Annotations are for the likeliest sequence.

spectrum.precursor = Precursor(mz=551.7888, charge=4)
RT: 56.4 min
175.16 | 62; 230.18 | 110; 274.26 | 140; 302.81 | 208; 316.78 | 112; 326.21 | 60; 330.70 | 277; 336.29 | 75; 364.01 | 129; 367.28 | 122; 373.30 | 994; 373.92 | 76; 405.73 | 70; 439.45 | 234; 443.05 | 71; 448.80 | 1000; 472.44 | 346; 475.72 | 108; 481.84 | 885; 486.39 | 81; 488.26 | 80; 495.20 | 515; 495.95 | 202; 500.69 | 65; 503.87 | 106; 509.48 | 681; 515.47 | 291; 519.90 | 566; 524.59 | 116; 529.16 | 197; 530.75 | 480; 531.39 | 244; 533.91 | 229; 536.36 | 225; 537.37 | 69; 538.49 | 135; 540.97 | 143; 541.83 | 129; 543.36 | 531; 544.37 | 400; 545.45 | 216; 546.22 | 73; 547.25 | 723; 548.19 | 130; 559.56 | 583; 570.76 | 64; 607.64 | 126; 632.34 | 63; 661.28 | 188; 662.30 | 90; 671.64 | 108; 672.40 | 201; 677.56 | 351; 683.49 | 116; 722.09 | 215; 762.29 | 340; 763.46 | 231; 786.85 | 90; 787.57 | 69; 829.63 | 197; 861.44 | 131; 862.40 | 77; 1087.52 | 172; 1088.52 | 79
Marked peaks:
175.16 y(1) +R
547.25 y(4) +PC[Carbamidomethyl]D
274.26 y(4)^2
661.28 y(5) +N
762.29 y(6) +T
861.44 y(7) +V
495.95 y(8)^2 +E
1087.52 y(9) +P
786.85 y(11)^2 +K[TMT6plex]Q
570.76 y(12)^3 +H
367.28 b(1) +[TMT6plex]-H
495.20 b(2) +Q
632.34 b(3) +H
316.78 b(3)^2
559.56 b(5)^2 +K[TMT6plex]Q
672.40 b(7)^2 +PE
448.80 b(7)^3
722.09 b(8)^2 +V
481.84 b(8)^3
515.47 b(9)^3 +T
829.63 b(10)^2 +N
677.56 b(13)^3 +PC[Carbamidomethyl]D
529.16 y(4)-18
548.19 y(4) 13C
662.30 y(5) 13C
862.40 y(7) 13C
1088.52 y(9) 13C
Best candidate: [TMT6plex]-HQHK[TMT6plex]QPEVTNPC[Carbamidomethyl]DR 99%
Calculated monoisotopic mass: 2203.1322 Da; Error: -2.8 ppm; Cleavages seen: 10 of 13; Protein match: Prolow-density lipoprotein receptor-related protein 1 (Lrp1, G3V928); Residues: 4141-4154; Species: Rattus norvegicus; Measured neutral mass: 2203.126 Da; Residues the ladder does not order: K4-Q5, P11-D13

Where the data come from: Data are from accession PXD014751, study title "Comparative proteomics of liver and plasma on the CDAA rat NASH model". Organism of origin: Rattus norvegicus. Sample details: strain: Han Wistar (RjHan:WI); time: 12 weeks on diet; diet: CDAA and CSAA animals mixed in one TMT plex. The protease used was trypsin. Spectra were acquired by CID fragmentation; the instrument was Orbitrap Fusion Lumos. Low-resolution MS/MS; allow 0.5 m/z on fragment masses.